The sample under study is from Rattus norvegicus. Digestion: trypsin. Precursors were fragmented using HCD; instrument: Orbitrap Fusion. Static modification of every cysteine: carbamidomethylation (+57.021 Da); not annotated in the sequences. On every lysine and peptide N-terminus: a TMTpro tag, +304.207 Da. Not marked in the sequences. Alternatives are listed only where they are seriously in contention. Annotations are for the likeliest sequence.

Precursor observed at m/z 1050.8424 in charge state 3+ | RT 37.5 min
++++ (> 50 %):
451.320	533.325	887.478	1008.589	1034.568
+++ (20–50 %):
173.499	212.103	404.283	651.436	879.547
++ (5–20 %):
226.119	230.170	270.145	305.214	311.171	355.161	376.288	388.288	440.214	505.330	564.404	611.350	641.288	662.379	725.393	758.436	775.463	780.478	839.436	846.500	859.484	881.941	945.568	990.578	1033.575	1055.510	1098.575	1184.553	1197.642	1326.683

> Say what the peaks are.
451.320 = y1 +K | 611.350 = y2 +C | 725.393 = y3 +N | 839.436 = y4 +N | 1055.510 = y6 +SE | 1184.553 = y7 +E | 404.283 = b1 +V | 533.325 = b2 +E | 758.436 = b4 +PQ | 887.478 = b5 +E | 1098.575 = b7 +PN | 1197.642 = b8 +V | 1326.683 = b9 +E | 376.288 = a1 | 505.330 = a2 | 859.484 = a5 | 212.103 = PN internal | 226.119 = PQ internal | 270.145 = PAT internal | 311.171 = PNV internal | 355.161 = EPQ internal | 440.214 = EPNV internal | 641.288 = PATENQ internal | 305.214 = cleaved tag

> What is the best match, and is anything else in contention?
  VEPQEPNVEPATENQESENNCK, 99%

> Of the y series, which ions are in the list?
y1, y2, y3, y4, y6 and y7.

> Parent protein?
Proline-rich coiled-coil 2C (Prrc2c, A0ABK0LXS5), residues 583 to 604; the same sequence is also encoded elsewhere (other genes: 1).

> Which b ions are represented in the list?
b1, b2, b4, b5, b7, b8 and b9.

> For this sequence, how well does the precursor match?
Theory gives m/z 1050.8429; the error is then -0.5 ppm.